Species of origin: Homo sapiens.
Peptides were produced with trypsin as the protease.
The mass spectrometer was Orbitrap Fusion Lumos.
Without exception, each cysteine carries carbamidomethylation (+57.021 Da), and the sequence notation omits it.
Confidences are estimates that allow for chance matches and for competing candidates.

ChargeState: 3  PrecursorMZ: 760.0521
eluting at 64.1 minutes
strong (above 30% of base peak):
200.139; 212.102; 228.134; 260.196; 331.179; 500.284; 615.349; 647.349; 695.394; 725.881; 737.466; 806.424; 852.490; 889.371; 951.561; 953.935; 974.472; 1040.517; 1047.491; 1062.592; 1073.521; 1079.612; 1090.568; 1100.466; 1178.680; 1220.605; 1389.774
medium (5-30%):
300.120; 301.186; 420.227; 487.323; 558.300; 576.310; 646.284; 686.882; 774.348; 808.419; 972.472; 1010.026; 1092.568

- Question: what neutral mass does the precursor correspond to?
  2277.134 Da, i.e. (m/z − 1.00728) × 3.

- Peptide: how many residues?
  A total of 20 residues.

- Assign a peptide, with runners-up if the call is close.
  {"AKMDAEQDPNVQVDHLNLLK": "99%"}

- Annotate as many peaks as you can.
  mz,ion
889.371,b8
200.139,b2
695.394,y12++
1100.466,b10
1079.612,y9
951.561,y8
1389.774,y12
852.490,y7
737.466,y6
212.102,int. PN
1062.592,y9-NH3
1178.680,y10
260.196,y2
331.179,b3
228.134,int. VQ
487.323,y4
774.348,b7
808.419,y14-NH3++
686.882,y12-NH3++
646.284,b6

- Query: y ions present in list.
  y2, y4, y6, y7, y8, y9, y10 and y12.

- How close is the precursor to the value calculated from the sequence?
  Theoretical m/z 760.0547; mass error -3.4 ppm.

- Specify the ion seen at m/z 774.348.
  The peak at m/z 774.348 is b7: the first 7 residues (AKMDAEQ), charge 1+.